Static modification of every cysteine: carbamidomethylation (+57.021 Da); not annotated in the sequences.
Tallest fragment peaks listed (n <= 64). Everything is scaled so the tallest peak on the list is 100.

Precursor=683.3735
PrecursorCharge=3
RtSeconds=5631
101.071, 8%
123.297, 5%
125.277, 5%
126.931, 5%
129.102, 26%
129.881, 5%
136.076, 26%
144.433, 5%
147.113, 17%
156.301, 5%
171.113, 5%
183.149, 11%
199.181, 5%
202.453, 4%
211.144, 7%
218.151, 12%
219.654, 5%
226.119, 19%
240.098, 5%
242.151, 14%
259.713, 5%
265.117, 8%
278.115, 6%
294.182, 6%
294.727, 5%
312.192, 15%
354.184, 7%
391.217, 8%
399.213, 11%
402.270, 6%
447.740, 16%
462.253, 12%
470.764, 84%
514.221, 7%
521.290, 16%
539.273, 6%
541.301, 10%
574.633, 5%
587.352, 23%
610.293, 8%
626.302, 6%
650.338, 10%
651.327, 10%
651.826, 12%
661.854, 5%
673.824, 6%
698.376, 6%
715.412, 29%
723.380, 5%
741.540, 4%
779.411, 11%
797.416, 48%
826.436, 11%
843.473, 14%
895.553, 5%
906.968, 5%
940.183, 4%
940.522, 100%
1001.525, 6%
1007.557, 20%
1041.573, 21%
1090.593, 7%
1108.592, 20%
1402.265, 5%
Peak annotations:
147.113  y1 +K
218.151  y2 +A
402.270  y4 +AL
587.352  y6 +GQ
294.182  y6^2+
715.412  y7 +Q
843.473  y8 +Q
940.522  y9 +P
470.764  y9^2+
1041.573  y10 +T
521.290  y10^2+
541.301  b4
797.416  b7 +GQA
399.213  b7^2+
447.740  b8^2+ +P
1007.557  b9 +I
1108.592  b10 +T
129.102  y1-H2O
826.436  y8-NH3
462.253  y9-NH3^2+
779.411  b7-H2O
1090.593  b10-H2O
183.149  internal PI-CO
211.144  internal PI
226.119  internal PQ
312.192  internal PIT
610.293  internal PQQGQA
101.071  immonium Q
First choice: [+42.0106]-LKEQGQAPITPQQGQALAK
Reliability: near certain, 99%
Error: -3.7 ppm
Matched intensity: 71%
Cleavages seen: 11 of 18
From protein: Rho-related GTP-binding protein RhoG (RHOG, P84095)
Observed mass: 2047.099 Da
Residues whose order the peaks leave open: L1-Q4, G5-A7, G14-Q15, A16-L17

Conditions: The sample derives from Homo sapiens. Peptides were produced with trypsin as the protease. Fragmentation: HCD.